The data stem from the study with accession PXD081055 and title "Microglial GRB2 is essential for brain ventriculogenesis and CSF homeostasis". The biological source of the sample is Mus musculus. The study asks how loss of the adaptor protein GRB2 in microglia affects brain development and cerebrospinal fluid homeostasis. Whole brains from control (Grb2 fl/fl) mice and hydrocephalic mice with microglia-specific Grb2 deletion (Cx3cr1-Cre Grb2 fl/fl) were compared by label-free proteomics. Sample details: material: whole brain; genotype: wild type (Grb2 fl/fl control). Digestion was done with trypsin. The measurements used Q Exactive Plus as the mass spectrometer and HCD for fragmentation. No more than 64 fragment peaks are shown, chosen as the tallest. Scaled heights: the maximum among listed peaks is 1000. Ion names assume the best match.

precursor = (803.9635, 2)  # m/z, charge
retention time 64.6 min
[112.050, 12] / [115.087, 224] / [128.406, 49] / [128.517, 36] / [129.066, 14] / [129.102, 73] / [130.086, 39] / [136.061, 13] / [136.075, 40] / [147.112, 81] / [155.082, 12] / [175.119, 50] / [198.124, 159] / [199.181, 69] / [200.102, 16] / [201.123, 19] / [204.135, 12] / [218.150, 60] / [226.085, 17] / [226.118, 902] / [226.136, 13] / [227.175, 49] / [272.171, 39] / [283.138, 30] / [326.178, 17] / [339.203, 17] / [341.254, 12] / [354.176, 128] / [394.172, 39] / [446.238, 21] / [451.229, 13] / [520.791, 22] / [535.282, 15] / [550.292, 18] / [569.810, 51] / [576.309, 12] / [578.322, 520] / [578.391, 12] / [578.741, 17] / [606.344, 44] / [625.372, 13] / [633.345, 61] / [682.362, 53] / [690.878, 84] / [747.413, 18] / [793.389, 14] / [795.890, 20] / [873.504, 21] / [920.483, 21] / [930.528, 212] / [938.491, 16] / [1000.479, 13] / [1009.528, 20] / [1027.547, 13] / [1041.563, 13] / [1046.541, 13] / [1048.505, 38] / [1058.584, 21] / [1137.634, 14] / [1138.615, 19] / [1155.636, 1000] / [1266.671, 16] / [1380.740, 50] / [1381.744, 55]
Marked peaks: GA internal 129.066; y1-H2O 129.102; y1-NH3 130.086; y1 147.112; PQ-CO internal 198.124; a2 199.181; y2-NH3 201.123; y2 218.150; PQ internal 226.118; b2 227.175; PQG internal 283.138; LPQ internal 339.203; QPQ internal 354.176; PQPQ internal 451.229; y11-H2O 2+ 520.791; y12-NH3 2+ 569.810; y12 2+ 578.322; y6 606.344; y13-H2O 2+ 633.345; y14-NH3 2+ 682.362; y14 2+ 690.878; y15 2+ 747.413; y9 873.504; y10 930.528; y11-NH3 1041.563; y11 1058.584; y12-H2O 1137.634; y12-NH3 1138.615; y12 1155.636; y13-NH3 1266.671; y14 1380.740; y14 13C 1381.744
Candidate peptides: {"ILPQPQGAPVSTTVAK": "very high, 99%"}
Modifications: none; Formula: C72H123N19O22; Calculated mass: 1605.9090 Da; Error: +2.1 ppm; Intensity explained: 82%; Bond coverage: 9 of 15; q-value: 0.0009; Source protein: RIMS-binding protein 2 (Rimbp2, Q80U40); Protein positions: 671-686; Order not fixed by the main ion series: P3-Q4, A8-V10, S11-V14